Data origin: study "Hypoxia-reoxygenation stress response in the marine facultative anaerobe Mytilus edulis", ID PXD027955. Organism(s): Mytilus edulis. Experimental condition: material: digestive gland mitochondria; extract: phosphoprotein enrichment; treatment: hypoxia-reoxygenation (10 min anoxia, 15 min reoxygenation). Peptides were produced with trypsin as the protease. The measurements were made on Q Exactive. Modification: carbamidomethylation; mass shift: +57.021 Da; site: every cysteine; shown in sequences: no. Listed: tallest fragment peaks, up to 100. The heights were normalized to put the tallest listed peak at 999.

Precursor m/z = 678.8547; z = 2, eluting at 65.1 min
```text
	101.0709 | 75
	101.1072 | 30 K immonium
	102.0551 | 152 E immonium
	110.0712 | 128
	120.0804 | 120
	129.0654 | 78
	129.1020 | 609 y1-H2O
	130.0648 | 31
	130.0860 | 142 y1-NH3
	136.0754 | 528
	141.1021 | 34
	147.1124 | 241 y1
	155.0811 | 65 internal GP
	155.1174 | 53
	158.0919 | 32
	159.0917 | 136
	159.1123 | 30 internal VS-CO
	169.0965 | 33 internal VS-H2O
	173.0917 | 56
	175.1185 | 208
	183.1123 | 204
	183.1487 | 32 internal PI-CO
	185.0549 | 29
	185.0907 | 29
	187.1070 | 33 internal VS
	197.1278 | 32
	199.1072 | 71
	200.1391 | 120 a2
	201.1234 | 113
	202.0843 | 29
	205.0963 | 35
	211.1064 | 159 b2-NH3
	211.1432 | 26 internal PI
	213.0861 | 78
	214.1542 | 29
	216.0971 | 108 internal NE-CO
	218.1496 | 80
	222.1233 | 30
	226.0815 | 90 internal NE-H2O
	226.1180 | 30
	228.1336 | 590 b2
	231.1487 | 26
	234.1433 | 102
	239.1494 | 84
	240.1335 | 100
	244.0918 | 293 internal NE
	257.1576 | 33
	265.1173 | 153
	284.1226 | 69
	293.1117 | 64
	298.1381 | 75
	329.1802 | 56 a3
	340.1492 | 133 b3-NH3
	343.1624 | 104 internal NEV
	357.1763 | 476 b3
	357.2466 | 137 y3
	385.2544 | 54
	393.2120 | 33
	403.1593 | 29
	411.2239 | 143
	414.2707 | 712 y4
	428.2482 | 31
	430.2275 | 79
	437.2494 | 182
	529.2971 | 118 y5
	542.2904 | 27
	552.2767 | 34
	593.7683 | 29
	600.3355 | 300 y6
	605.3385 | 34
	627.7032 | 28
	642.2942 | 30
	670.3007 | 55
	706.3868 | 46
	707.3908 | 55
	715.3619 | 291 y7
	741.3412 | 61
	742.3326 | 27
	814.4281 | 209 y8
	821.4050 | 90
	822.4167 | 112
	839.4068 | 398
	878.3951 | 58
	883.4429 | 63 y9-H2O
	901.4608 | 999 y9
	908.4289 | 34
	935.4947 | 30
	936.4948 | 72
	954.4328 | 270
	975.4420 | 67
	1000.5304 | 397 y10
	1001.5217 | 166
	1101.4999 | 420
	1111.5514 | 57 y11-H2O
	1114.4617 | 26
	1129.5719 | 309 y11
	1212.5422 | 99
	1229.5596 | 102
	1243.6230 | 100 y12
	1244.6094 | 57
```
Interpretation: INEVSVDADGPIK
Certainty: very strong, 99%
Mods: none; Elemental formula: C58H97N15O22; Error: +1.2 ppm; Explained intensity: 55%; Bonds covered: 11 of 12; Residues the ladder does not order: P11-I12